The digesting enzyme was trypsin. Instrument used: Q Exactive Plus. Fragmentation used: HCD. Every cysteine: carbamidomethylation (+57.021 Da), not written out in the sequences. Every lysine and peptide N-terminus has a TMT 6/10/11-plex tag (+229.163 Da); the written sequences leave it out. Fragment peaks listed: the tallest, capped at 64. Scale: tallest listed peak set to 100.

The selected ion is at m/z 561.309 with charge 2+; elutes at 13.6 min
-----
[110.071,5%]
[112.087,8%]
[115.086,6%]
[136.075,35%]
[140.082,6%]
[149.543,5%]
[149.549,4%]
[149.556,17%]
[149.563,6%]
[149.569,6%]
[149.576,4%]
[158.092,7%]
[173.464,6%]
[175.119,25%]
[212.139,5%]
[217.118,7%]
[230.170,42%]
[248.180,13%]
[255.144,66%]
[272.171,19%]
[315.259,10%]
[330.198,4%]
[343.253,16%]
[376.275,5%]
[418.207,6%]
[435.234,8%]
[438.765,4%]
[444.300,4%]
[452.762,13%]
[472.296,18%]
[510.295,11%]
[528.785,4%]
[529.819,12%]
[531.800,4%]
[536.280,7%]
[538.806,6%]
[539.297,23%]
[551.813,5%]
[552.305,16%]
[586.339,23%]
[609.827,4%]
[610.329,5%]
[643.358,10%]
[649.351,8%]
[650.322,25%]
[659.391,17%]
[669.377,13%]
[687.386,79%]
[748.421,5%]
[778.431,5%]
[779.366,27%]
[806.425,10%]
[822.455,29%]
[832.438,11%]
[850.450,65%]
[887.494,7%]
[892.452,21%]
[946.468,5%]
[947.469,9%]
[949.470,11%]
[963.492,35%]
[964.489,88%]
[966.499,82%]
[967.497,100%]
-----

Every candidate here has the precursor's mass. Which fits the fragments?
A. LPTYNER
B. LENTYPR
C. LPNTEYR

Choice B (LENTYPR).

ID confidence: very strong, 99%
Matched peaks: {"112.087": "imm(R-NH3)", "136.075": "imm(Y)", "158.092": "y1-NH3", "175.119": "y1", "230.170": "whole tag", "255.144": "y2-NH3", "272.171": "y2", "315.259": "a1", "343.253": "b1", "418.207": "y3-NH3", "435.234": "y3", "444.300": "a2", "472.296": "b2", "536.280": "y4", "552.305": "precursor-H2O++", "586.339": "b3", "650.322": "y5", "659.391": "a4", "669.377": "b4-H2O", "687.386": "b4", "779.366": "y6", "822.455": "a5", "832.438": "b5-H2O", "850.450": "b5"}